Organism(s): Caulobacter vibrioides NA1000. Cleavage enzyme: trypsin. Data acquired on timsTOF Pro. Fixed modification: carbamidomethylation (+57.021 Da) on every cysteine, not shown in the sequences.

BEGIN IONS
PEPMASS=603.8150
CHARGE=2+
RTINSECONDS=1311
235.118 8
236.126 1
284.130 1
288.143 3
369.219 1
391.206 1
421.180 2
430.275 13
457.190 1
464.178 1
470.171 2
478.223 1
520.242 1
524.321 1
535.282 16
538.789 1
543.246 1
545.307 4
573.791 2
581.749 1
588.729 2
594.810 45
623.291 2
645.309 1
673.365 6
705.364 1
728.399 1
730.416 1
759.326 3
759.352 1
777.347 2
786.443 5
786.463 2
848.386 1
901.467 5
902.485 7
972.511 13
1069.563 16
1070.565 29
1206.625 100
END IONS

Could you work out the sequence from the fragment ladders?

The uncharged mass of the precursor at m/z 603.8150 (2+) is 1205.615 Da.

Beginning at water plus a proton (19.018), read the y ions from the C-terminus:
y 430.275: +411.257 = an unassigned stretch
y 545.307: +115.032 = D
y 673.365: +128.058 = Q
y 786.443: +113.078 = L/I
y 901.467: +115.024 = D
y 972.511: +71.044 = A
y 1069.563: +97.052 = P
Gap from the last y ion to MH+: 137.06 = H

The b series is read from the N-terminus and starts from a proton (1.007):
b2 235.118: +234.111 = a gap that fits A + Y, or F + S, or H + P (order open)
b 421.180: +186.062 = a gap that fits W, or A + D, or E + G (order open)
b 777.347: +356.167 = an unassigned stretch
b 848.386: +71.039 = A
Interval from the last b ion to the full peptide (MH+ less H2O): 340.23 = an unassigned stretch

Sequence with mass gaps: HPADLQDA<gap 340.23>. Mass does not tell L from I, so L stands for either.

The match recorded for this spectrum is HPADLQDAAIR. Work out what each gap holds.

The gap of 340.23 is AIR, calculated 340.222.
The peptide's calculated mass is 1205.615 Da.

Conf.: 0.99
Peak identities:
y4: 430.275
y5: 545.307
y6: 673.365
y7: 786.443
y8: 901.467
y9: 972.511
y10: 1069.563
y10^2+: 535.282
b2: 235.118
b4: 421.180
b7: 777.347
b8: 848.386
b3-H2O: 288.143
precursor-H2O^2+: 594.810